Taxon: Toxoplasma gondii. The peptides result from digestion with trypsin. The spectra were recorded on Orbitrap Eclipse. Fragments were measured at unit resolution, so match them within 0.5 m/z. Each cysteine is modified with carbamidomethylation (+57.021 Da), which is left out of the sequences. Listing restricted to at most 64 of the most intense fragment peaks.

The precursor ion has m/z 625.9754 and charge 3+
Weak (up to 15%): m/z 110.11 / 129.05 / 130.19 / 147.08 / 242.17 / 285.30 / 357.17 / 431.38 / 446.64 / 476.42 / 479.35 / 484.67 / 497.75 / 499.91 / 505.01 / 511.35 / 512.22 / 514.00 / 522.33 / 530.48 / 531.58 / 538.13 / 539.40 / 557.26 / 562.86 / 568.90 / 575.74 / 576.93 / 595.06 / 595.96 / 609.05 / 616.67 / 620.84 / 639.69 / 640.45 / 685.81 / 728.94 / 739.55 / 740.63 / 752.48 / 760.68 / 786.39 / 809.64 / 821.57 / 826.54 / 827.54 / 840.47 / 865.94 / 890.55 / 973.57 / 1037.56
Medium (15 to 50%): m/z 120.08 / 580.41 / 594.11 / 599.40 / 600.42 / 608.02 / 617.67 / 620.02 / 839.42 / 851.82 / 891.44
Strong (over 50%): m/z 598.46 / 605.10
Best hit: RAEPGSPGSFSGM[Oxidation]RPQAK
Conf.: 0.90
Modified residues: oxidation on M13 | Precursor error: -0.7 ppm | Intensity explained: 33% | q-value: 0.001 | Source protein: Acetyltransferase, GNAT family protein (TGME49_219250, S8FZH0) | Residues: 785-802 | Precursor neutral mass: 1874.904 Da
Fragment annotation: imm(F) (120.08) | y1 (147.08) | b3 (357.17) | b5 (511.35) | y10++ (562.86) | b6-H2O (580.41) | b6 (598.46) | y5 (599.40) | y5 iso1 (600.42) | p-H2O+++ (620.02) | b13++ or y12++ (639.69) | b8 (752.48) | y15++ (760.68) | b9 (839.42) | b9 iso1 (840.47) | y8 (890.55) | y9 (1037.56)